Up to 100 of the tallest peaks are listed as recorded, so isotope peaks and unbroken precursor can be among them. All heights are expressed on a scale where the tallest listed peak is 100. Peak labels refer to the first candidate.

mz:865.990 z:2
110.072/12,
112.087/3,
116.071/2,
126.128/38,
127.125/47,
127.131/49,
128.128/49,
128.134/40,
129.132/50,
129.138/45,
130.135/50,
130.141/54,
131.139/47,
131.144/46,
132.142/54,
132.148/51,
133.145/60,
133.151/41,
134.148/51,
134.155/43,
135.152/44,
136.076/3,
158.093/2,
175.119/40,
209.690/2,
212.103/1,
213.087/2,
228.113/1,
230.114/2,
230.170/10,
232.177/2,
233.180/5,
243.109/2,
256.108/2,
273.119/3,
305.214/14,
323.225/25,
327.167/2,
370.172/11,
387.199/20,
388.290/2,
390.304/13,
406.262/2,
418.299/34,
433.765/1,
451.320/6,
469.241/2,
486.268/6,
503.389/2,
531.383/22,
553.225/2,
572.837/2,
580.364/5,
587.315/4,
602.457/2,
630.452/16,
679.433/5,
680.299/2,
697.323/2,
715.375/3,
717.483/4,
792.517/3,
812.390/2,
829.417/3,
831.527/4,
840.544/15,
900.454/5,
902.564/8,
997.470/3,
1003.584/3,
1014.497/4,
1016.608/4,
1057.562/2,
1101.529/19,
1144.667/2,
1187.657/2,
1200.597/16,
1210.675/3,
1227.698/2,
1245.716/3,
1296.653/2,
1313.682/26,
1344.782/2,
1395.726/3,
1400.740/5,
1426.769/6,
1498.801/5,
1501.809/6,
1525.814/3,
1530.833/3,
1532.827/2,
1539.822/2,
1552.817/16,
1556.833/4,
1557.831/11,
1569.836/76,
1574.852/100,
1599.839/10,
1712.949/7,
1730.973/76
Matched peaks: 175.119 y1 +R | 387.199 y3 +PD | 486.268 y4 +V | 587.315 y5 +T | 715.375 y6 +Q | 829.417 y7 +N | 900.454 y8 +A | 1014.497 y9 +N | 1101.529 y10 +S | 1200.597 y11 +V | 1313.682 y12 +L | 418.299 b1 +[TMTpro]-L | 531.383 b2 +L | 630.452 b3 +V | 717.483 b4 +S | 831.527 b5 +N | 902.564 b6 +A | 1016.608 b7 +N | 1144.667 b8 +Q | 1245.716 b9 +T | 1344.782 b10 +V | 158.093 y1-NH3 | 273.119 y2-NH3 | 370.172 y3-NH3 | 469.241 y4-NH3 | 812.390 y7-NH3 | 997.470 y9-NH3 | 1296.653 y12-NH3 | 1227.698 b9-H2O | 1539.822 b12-NH3 | 390.304 a1 | 503.389 a2 | 602.457 a3 | 1730.973 p | 112.087 imm R-NH3 | 305.214 intact tag | 126.128 tag reporter | 127.125 tag reporter | 127.131 tag reporter | 128.128 tag reporter | 128.134 tag reporter | 129.132 tag reporter | 129.138 tag reporter | 130.135 tag reporter | 130.141 tag reporter | 131.139 tag reporter | 131.144 tag reporter | 132.142 tag reporter | 132.148 tag reporter | 133.145 tag reporter | 133.151 tag reporter | 134.148 tag reporter | 134.155 tag reporter | 135.152 tag reporter
Putative peptide: [TMTpro]-LLVSNANQTVPDR
Match probability: 99%
Not ruled out: nothing close
Elemental formula: C68[13C]7H128N20[15N]2O24; Calculated monoisotopic mass: 1729.9647 Da; Matched intensity: 76%; Backbone bonds with an ion: 11 of 12; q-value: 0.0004; Measured neutral mass: 1729.965 Da; Order not fixed by the main ion series: P11-D12

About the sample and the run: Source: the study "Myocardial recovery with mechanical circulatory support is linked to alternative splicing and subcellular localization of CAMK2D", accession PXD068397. This one is from Homo sapiens. The proteins underwent trypsin digestion. Mass spectrometer: Q Exactive HF-X. Fragment peaks have been charge-reduced to 1+ wherever their charge could be determined.